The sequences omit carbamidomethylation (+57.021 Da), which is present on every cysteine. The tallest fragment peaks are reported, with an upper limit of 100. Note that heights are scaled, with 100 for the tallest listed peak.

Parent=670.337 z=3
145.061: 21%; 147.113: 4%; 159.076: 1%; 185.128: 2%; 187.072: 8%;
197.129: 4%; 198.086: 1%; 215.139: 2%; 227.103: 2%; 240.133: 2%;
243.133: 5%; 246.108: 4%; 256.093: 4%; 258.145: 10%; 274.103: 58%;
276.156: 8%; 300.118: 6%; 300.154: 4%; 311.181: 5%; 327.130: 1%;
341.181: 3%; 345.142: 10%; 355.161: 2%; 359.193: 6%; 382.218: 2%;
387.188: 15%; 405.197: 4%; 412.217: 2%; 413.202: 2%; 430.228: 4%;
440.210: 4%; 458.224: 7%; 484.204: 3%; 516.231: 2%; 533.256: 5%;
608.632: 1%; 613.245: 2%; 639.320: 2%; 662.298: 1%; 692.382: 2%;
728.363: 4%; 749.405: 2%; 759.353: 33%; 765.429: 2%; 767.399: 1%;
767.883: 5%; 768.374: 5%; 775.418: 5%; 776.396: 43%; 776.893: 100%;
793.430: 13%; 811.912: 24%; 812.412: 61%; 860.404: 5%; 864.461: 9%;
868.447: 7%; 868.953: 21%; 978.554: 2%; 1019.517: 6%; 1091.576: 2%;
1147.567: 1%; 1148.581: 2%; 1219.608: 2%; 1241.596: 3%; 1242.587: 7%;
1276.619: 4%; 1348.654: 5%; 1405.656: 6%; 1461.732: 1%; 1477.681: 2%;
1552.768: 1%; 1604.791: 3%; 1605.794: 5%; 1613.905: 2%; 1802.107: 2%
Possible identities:
1. SGEIAPGRPGNLTPEQEEK [almost certain, 99%]
Formula: C84H137N25O32
Intensity explained: 52%
Cleavages seen: 12 of 18
Protein: CRAL-TRIO domain-containing protein (SMACR_05913, A0A8S8ZZF9)
Species: Sordaria macrospora
Peak annotations: 147.113 [y1], 276.156 [y2], 405.197 [y3], 533.256 [y4], 662.298 [y5], 759.353 [y6], 860.404 [y7], 1241.596 [y11], 776.396 [y14^2], 811.912 [y15^2], 868.447 [y16^2], 145.061 [b2], 274.103 [b3], 387.188 [b4], 458.224 [b5], 1604.791 [b16], 258.145 [y2-H2O], 516.231 [y4-NH3], 767.883 [y14-NH3^2], 1605.794 [y15-NH3], 256.093 [b3-H2O], 440.210 [b5-H2O], 246.108 [a3], 359.193 [a4], 430.228 [a5], 159.076 [internal GE-CO], 185.128 [internal IA], 187.072 [internal GE], 197.129 [internal LT-H2O], 215.139 [internal LT], 227.103 [internal PE], 243.133 [internal EI], 300.154 [internal GEI], 311.181 [internal PGR], 355.161 [internal PEQ], 382.218 [internal APGR], 484.204 [internal PEQE], 613.245 [internal PEQEE]

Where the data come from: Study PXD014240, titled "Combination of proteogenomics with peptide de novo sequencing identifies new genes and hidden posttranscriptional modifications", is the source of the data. organism=Sordaria macrospora. The sample: strain: R19027 (wild type); genotype: wild type; genome: PRJNA391581; material: mycelium; time: 7 days; medium: BMM liquid medium; method: trypsin digestion, pH 8. Protease for the digest: trypsin.